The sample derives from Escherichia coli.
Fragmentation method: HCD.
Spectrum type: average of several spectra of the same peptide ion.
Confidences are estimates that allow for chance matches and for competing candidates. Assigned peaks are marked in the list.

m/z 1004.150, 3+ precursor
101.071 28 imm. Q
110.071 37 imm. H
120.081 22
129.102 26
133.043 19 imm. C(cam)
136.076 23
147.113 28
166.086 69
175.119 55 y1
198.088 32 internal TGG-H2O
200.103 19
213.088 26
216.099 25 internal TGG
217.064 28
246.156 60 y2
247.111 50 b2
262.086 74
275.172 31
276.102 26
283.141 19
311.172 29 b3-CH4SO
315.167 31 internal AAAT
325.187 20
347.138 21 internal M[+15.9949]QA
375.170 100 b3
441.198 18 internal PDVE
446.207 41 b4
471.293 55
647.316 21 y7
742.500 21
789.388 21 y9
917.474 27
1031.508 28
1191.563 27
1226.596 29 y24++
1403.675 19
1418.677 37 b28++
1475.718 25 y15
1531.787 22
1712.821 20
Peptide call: VM[+15.9949]QALPDVEQAVTHAC[+57.0215]VIN[+0.9840]QAAATGGDAR 70%; else VM[+15.9949]QALPDVEQ[+0.9840]AVTHAC[+57.0215]VINQAAATGGDAR 20%
The peaks do not settle the modification site.
Protein: Enterobactin synthase component F (entF, P11454)